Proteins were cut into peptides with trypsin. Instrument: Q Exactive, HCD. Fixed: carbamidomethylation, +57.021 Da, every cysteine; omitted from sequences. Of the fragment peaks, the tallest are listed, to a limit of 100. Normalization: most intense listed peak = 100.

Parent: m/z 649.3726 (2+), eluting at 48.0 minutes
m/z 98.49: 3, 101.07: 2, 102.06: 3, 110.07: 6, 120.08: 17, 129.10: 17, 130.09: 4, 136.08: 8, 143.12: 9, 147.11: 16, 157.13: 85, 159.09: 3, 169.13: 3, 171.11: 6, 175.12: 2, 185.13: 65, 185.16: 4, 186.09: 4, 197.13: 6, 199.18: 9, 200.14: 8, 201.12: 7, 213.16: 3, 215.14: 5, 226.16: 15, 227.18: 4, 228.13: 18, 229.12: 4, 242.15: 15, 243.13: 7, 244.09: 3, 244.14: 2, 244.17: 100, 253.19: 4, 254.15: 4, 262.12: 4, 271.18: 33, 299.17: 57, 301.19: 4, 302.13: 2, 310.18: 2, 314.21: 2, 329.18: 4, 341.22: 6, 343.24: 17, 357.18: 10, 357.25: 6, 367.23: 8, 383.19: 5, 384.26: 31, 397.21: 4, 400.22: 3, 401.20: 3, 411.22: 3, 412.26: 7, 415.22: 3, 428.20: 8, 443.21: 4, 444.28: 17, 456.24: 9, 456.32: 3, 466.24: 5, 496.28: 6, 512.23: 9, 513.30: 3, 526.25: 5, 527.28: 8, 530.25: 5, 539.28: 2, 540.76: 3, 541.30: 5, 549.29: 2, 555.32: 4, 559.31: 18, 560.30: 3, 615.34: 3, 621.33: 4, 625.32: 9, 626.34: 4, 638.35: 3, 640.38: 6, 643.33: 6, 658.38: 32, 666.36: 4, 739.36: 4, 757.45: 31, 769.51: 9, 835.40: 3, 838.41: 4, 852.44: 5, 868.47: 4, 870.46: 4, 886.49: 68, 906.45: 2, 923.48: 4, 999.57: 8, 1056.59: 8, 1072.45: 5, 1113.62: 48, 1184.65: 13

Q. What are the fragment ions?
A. {"102.06": "immonium E", "129.10": "y1-H2O", "130.09": "y1-NH3", "143.12": "GI-CO internal", "147.11": "y1", "157.13": "a2", "171.11": "GI internal", "185.13": "b2", "186.09": "AGG internal", "201.12": "SI internal", "215.14": "IE-CO internal", "226.16": "y2-H2O", "228.13": "GGI internal", "229.12": "EV internal", "242.15": "b3", "243.13": "IE internal", "244.17": "y2", "271.18": "a4", "299.17": "b4", "302.13": "VDS internal", "357.18": "GGIE internal", "357.25": "y3", "384.26": "a5", "401.20": "VVDS internal", "412.26": "b5", "415.22": "VDSI internal", "443.21": "EVVD internal", "444.28": "y4", "513.30": "a6", "541.30": "b6", "559.31": "y5", "658.38": "y6", "757.45": "y7", "868.47": "y8-H2O", "886.49": "y8", "923.48": "b10-H2O", "999.57": "y9", "1056.59": "y10", "1113.62": "y11", "1184.65": "y12"}

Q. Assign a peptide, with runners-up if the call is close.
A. {"LAGGIEVVDSIPK": 0.99}
Apparently also in the isolation window: HTQVTVGDQNVSIIIPVK (3+), giving y3 343.24, y4 456.32, b4 466.24, b6 666.36, b8 838.41